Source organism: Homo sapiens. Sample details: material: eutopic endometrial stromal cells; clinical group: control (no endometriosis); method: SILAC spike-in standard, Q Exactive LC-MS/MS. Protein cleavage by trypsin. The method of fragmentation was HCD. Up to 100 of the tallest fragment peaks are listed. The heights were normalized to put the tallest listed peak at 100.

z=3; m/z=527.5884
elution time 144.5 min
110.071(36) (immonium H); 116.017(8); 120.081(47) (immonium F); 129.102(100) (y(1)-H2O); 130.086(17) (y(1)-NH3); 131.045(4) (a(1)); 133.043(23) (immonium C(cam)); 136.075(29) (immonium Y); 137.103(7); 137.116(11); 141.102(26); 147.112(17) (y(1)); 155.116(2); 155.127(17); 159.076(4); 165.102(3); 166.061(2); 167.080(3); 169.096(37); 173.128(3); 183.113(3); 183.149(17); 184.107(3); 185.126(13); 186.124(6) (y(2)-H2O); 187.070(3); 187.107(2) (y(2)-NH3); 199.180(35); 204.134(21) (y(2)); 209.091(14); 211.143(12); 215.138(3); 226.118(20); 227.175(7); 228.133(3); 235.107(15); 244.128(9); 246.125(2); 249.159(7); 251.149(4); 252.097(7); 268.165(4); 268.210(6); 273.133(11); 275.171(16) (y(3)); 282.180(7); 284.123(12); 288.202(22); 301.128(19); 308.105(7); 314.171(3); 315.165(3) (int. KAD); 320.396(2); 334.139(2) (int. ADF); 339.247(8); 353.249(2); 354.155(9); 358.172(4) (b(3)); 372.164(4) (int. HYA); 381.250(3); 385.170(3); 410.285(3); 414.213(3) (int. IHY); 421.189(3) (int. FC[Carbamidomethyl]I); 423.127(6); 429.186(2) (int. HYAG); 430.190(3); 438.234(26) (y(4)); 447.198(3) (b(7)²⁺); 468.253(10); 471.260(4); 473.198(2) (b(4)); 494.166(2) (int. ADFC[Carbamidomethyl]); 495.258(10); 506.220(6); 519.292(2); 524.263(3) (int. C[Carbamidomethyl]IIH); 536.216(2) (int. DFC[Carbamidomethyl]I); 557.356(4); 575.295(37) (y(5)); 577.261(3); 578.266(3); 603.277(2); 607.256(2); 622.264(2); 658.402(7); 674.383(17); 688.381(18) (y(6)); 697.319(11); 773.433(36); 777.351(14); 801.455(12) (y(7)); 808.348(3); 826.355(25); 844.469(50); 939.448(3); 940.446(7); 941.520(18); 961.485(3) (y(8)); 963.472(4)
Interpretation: [Carbamyl]-DKADFC[Carbamidomethyl]IIHYAGK
Match confidence: 0.98
PTMs: carbamylation on the N-terminus and carbamidomethylation on C6
Formula: C70H105N19O21S
Monoisotopic mass: 1579.7453 Da
Error: -1.2 ppm
Matched intensity: 40%
Precursor neutral mass: 1579.743 Da